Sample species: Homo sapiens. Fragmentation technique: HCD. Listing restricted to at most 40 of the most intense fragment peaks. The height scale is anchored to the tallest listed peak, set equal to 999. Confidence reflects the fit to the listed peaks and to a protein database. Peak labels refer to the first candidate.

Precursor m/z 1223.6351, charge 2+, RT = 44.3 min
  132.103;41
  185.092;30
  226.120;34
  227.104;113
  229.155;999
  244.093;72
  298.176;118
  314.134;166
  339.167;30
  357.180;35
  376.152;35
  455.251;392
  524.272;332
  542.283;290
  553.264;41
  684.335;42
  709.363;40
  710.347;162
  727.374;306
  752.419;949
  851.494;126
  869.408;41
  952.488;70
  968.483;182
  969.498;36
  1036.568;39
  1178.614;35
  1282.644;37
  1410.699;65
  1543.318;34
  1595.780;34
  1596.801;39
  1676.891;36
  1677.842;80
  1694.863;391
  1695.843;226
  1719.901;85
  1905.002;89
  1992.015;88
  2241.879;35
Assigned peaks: 132.103 y1, 185.092 internal-SP, 226.120 b2-NH3, 227.104 internal-PE, 229.155 y2, 244.093 internal-EN, 298.176 internal-PIS, 314.134 internal-SPE, 339.167 internal-ENL-H2O, 357.180 internal-ENL, 455.251 y4, 524.272 y5-H2O, 542.283 y5, 709.363 b6-H2O, 710.347 b6-NH3, 727.374 b6, 752.419 y7, 851.494 y8, 952.488 b8, 1036.568 y10, 1282.644 b12, 1410.699 b13, 1595.780 b15, 1694.863 b16, 1719.901 y17, 1905.002 b18, 1992.015 b19
Candidates:
* NKENLQPQSSGVQGQVPISPEPL: 90%
Mods: none | Formula: C105H172N30O37 | Calculated monoisotopic mass: 2445.2500 Da | Error: +2.3 ppm | From protein: CUE domain-containing protein 2 (CUEDC2, Q9H467) | Organism: Homo sapiens | Order taken from the database: N1-Q6, P7-Q8, S9-V12, G14-Q15, P17-I18, P20-E21